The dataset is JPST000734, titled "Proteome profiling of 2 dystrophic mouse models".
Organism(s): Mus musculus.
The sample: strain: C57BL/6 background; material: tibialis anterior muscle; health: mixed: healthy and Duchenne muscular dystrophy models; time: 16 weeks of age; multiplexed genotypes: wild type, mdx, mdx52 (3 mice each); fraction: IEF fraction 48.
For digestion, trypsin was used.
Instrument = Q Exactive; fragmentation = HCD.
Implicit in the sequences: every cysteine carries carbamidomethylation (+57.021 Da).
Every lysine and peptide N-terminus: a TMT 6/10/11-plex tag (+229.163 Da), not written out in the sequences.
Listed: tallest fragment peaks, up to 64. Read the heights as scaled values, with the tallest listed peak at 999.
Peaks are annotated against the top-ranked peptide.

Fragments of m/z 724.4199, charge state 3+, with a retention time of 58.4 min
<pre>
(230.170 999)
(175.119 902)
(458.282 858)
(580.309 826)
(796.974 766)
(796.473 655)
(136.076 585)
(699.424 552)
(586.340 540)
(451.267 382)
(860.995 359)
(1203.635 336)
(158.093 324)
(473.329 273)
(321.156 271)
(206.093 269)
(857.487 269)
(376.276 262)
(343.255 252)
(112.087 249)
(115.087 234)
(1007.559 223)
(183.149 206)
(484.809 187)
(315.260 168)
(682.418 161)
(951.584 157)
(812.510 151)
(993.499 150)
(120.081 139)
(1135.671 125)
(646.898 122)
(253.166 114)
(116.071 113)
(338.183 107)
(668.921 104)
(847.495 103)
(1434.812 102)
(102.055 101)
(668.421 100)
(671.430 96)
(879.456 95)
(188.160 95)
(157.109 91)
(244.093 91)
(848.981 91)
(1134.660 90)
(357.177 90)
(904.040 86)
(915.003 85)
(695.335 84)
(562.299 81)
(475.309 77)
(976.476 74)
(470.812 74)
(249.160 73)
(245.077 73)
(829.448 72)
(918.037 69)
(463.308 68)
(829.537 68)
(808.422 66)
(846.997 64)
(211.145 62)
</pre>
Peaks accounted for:
175.119 → y1
338.183 → y2
451.267 → y3
580.309 → y4
695.335 → y5
808.422 → y6
879.456 → y7
993.499 → y8
1203.635 → y10
857.487 → y14 2+
915.003 → y15 2+
343.255 → b1
458.282 → b2
586.340 → b3
699.424 → b4
812.510 → b5
484.809 → b6 2+
646.898 → b9 2+
682.418 → b10 2+
796.473 → b12 2+
860.995 → b13 2+
157.109 → y1-H2O
158.093 → y1-NH3
321.156 → y2-NH3
562.299 → y4-H2O
976.476 → y8-NH3
848.981 → y14-NH3 2+
951.584 → b6-NH3
315.260 → a1
671.430 → a4
183.149 → internal-PI-CO
211.145 → internal-PI
244.093 → internal-DQ
245.077 → internal-DE
357.177 → internal-DQL
102.055 → E immonium
112.087 → R-NH3 immonium
136.076 → Y immonium
230.170 → tag ion
796.974 → b12 2+ isotope
ID: IDQLIRPINALDELYR
Confidence in the match: 99%
Modifications: only the fixed ones
Chemical formula: C95[13C]4H164N25[15N]O28
Calculated monoisotopic mass: 2170.2313 Da
Error: +3.0 ppm
Bonds covered: 14 of 15
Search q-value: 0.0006
Order not shown by the fragments: P7-I8